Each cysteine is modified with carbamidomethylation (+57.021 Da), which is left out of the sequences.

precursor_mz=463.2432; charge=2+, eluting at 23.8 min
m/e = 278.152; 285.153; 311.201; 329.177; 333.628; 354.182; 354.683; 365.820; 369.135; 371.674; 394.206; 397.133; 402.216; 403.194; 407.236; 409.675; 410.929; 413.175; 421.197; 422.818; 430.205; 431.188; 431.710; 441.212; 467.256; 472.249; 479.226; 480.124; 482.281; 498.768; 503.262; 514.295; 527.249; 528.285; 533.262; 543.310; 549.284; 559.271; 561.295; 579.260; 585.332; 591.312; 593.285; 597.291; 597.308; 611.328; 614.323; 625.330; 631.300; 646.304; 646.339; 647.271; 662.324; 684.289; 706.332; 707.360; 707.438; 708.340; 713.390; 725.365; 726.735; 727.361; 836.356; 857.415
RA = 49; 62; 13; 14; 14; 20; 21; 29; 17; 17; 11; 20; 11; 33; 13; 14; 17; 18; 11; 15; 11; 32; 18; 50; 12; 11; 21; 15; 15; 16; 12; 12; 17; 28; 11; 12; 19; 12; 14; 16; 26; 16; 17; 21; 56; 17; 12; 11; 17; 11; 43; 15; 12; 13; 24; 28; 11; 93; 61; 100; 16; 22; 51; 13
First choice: SIQGVYMK
P(correct): 0.90
Alternative assignments: -
Elemental formula: C41H68N10O12S; Theoretical neutral mass: 924.4739 Da; Error: -2.2 ppm; Bonds covered: 4 of 7; Order taken from the database: S1-I2, G4-V5, M7-K8
Fragment ions: 278.152 y2, 285.153 internal QGV, 329.177 b3, 441.212 y3, 467.256 b5-18, 597.308 y5, 631.300 b6-17, 708.340 y6-17, 725.365 y6

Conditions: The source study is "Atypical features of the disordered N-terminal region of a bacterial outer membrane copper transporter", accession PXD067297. The biological material was derived from Caulobacter vibrioides NA1000. Sample conditions: strain: NA1000; medium: PYE. Enzyme used for proteolysis: trypsin. Acquisition was done on timsTOF Pro.